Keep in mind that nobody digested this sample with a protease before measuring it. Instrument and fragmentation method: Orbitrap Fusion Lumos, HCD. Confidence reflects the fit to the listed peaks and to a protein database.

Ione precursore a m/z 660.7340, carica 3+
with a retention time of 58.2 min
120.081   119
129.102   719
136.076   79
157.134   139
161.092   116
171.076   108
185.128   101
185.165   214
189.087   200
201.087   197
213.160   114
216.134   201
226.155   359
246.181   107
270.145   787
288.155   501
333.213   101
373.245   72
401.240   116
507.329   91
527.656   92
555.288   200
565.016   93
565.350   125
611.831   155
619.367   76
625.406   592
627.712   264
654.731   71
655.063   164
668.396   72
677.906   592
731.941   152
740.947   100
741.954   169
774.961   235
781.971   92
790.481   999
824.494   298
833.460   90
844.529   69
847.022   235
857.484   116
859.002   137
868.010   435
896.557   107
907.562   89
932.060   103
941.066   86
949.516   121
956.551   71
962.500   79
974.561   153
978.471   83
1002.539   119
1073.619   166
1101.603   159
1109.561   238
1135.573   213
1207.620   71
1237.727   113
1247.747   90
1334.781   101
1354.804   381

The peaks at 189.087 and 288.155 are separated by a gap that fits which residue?
The observed gap, 99.068, agrees with the residue mass of valine (V), 99.068.

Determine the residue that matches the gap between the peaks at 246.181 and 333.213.
The peaks are 87.032 apart, matching serine (S) with residue mass 87.032.

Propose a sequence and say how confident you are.
TSVLPKPALVASRVEVSKV, confident

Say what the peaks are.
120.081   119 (none)
129.102   719 (none)
136.076   79 (none)
157.134   139 (internal AL-CO)
161.092   116 (a2+)
171.076   108 (b2-H2O+)
185.128   101 (internal AL)
185.165   214 (internal VL-CO)
189.087   200 (b2+)
201.087   197 (none)
213.160   114 (internal VL)
216.134   201 (internal SK)
226.155   359 (internal PK)
246.181   107 (y2+)
270.145   787 (b3-H2O+)
288.155   501 (b3+)
333.213   101 (y3+)
373.245   72 (a4+)
401.240   116 (b4+)
507.329   91 (internal PKPAL)
527.656   92 (none)
555.288   200 (none)
565.016   93 (y16+++)
565.350   125 (y16+++ M+1)
611.831   155 (none)
619.367   76 (none)
625.406   592 (none)
627.712   264 (none)
654.731   71 (precursor-H2O+++)
655.063   164 (precursor-NH3+++)
668.396   72 (none)
677.906   592 (y13++)
731.941   152 (none)
740.947   100 (none)
741.954   169 (y14++)
774.961   235 (b15++)
781.971   92 (y15-NH3++)
790.481   999 (y15++)
824.494   298 (b16++)
833.460   90 (none)
844.529   69 (none)
847.022   235 (y16++)
857.484   116 (none)
859.002   137 (b17-H2O++)
868.010   435 (b17++)
896.557   107 (y17++)
907.562   89 (b9+)
932.060   103 (b18++)
941.066   86 (none)
949.516   121 (none)
956.551   71 (y9-H2O+)
962.500   79 (none)
974.561   153 (y9+)
978.471   83 (none)
1002.539   119 (none)
1073.619   166 (none)
1101.603   159 (none)
1109.561   238 (none)
1135.573   213 (none)
1207.620   71 (none)
1237.727   113 (none)
1247.747   90 (none)
1334.781   101 (none)
1354.804   381 (y13+)